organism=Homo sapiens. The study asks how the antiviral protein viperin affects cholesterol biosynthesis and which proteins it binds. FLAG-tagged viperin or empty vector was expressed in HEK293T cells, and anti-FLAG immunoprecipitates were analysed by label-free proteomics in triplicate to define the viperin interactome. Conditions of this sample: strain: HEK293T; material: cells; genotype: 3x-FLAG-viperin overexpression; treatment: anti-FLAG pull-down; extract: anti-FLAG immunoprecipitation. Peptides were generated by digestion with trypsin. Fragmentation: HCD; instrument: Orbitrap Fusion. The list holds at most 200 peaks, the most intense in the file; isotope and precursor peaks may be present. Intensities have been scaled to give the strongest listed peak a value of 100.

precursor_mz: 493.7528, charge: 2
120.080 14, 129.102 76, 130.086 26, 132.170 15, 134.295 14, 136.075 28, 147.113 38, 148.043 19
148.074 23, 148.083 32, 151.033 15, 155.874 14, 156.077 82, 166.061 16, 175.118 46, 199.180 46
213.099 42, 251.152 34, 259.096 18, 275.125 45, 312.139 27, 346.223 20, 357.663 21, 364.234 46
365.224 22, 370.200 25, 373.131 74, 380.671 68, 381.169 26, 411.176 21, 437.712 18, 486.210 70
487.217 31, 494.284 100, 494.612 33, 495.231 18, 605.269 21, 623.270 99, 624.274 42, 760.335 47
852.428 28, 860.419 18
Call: LLHHLC(+57.02)GH, 99%
Modified residues: carbamidomethylation on C6
Elemental formula: C43H67N15O10S
Theoretical neutral mass: 985.4916 Da
Mass error: -0.6 ppm
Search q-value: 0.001
Identified fragments: y1 156.08, y2 213.10, y3 373.13, y4 486.21, y5 623.27, y5^2 312.14, y6 760.34, y6^2 380.67, b3 364.23, b4^2 251.15, b3-H2O 346.22, a2 199.18, internal-HH 275.13, y4+i 487.22, y5+i 624.27